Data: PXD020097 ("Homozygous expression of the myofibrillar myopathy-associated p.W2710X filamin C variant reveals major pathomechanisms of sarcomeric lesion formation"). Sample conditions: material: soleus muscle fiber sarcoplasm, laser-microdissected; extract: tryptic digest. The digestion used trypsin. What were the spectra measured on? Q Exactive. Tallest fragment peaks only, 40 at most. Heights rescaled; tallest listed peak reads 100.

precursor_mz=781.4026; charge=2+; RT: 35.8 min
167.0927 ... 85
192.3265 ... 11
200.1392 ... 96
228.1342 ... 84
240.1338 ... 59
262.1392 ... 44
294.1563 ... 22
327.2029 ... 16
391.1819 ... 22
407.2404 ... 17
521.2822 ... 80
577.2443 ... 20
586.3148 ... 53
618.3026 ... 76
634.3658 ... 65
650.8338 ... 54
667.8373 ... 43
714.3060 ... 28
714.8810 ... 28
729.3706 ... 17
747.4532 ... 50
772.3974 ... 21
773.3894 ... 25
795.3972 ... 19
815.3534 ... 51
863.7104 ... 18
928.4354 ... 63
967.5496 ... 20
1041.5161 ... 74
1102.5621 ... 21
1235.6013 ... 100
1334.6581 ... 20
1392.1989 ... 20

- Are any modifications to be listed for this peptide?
  Yes, namely carbamidomethylation on H4.

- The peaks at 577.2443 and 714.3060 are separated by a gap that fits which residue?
  The separation is 137.0617, consistent with histidine (H) at residue mass 137.0589.

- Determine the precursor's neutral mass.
  Take the m/z, subtract 1.00728, multiply what remains by 2, and you get 1560.791 Da.

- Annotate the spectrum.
  262.1392 = y2; 391.1819 = y3; 577.2443 = y5; 714.3060 = y6; 815.3534 = y7; 928.4354 = y8; 1041.5161 = y9; 1235.6013 = y10; 618.3026 = y10^2; 1334.6581 = y11; 667.8373 = y11^2; 228.1342 = b2; 327.2029 = b3; 521.2822 = b4; 634.3658 = b5; 747.4532 = b6; 586.3148 = b10^2; 650.8338 = b11^2; 714.8810 = b12^2; 967.5496 = b8-H2O; 200.1392 = a2; 772.3974 = p-H2O^2; 294.1563 = internal VH(+57.02); 407.2404 = internal LVH(+57.02)

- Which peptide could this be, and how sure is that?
  NLVH(+57.02)IITHGEEKD (prob. 0.90)

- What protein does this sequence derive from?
  Myosin regulatory light chain 2, ventricular/cardiac muscle isoform (Myl2, P51667), residues 154 to 166.